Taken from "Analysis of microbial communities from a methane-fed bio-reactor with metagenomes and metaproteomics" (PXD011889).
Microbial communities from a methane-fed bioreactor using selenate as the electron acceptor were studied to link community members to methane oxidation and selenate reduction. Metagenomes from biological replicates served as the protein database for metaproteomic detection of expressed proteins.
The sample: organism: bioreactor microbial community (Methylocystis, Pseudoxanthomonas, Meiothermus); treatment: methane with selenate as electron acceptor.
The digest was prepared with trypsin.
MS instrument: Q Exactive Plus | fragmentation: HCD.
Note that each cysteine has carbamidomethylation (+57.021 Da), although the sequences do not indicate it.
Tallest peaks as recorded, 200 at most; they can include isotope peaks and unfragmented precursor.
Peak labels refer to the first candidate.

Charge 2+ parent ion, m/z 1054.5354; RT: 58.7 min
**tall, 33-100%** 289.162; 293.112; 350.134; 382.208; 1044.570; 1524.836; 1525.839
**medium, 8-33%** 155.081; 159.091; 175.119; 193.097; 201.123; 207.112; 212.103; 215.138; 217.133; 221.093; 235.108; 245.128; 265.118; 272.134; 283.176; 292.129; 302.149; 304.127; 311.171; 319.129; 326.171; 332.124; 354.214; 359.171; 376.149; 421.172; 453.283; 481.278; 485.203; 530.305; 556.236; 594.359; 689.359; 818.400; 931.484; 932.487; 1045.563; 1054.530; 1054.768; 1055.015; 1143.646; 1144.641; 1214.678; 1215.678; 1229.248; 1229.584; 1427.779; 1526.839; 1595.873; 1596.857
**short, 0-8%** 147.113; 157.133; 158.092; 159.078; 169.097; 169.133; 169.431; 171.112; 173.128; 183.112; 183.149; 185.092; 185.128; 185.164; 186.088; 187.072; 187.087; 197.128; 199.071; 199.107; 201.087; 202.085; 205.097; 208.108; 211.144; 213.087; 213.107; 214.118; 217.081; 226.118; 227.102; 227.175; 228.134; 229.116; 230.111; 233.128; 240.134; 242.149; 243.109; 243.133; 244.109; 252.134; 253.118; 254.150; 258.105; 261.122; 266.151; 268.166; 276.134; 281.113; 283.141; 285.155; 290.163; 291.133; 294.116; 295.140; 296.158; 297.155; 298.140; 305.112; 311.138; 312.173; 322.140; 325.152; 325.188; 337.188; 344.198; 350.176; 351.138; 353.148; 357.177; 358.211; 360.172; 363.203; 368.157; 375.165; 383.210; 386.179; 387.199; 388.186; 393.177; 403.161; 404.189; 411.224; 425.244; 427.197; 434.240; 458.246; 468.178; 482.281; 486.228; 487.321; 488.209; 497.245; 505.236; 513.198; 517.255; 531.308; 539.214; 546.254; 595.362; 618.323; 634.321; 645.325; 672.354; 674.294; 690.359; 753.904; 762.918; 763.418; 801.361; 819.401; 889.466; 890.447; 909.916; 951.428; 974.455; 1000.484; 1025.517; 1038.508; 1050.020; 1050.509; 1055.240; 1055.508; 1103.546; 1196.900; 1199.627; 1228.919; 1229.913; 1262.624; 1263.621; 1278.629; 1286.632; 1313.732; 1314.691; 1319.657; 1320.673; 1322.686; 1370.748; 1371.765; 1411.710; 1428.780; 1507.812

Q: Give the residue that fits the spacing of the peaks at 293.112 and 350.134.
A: Observed difference: 57.022. Matching residue: glycine (G). Residue mass: 57.021.

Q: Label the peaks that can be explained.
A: 175.119 y1, 289.162 y2, 404.189 y3, 505.236 y4, 618.323 y5, 689.359 y6, 818.400 y7, 931.484 y8, 1044.570 y9, 1143.646 y10, 1214.678 y11, 1313.732 y12, 1370.748 y13, 1427.779 y14, 1524.836 y15, 762.918 y15²⁺, 1595.873 y16, 293.112 b2, 350.134 b3, 513.198 b4, 158.092 y1-NH3, 272.134 y2-NH3, 386.179 y3-H2O, 488.209 y4-NH3, 1507.812 y15-NH3, 332.124 b3-H2O, 265.118 a2, 322.140 a3, 485.203 a4, 1054.530 precursor²⁺, 155.081 int(PG), 157.133 int(AL-CO), 169.097 int(AP), 171.112 int(VA), 185.128 int(AL), 187.072 int(EG), 193.097 int(GY-CO), 197.128 int(LT-H2O), 199.071 int(TD-H2O), 201.087 int(EA), 207.112 int(YA-CO), 212.103 int(PGG), 214.118 int(GGV), 215.138 int(LT), 217.081 int(TD), 221.093 int(GY), 226.118 int(APG), 227.175 int(II), 228.134 int(GVA), 235.108 int(YA), 243.133 int(IE), 283.141 int(APGG), 285.155 int(GGVA), 292.129 int(GYA), 311.171 int(PGGV), 382.208 int(PGGVA), 421.172 int(EGYA), 481.278 int(PGGVAV), 213.107 int(PGG) isotope, 290.163 y2 isotope, 294.116 b2 isotope, 312.173 int(PGGV) isotope, 351.138 b3 isotope, 383.210 int(PGGVA) isotope, 482.281 int(PGGVAV) isotope, 690.359 y6 isotope, 763.418 y15²⁺ isotope, 819.401 y7 isotope, 932.487 y8 isotope, 1144.641 y10 isotope, 1215.678 y11 isotope, 1428.780 y14 isotope, 1525.839 y15 isotope, 1526.839 y15 2nd isotope

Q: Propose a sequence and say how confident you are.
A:
* YEGYAPGGVAVIIEALTDNR - almost certain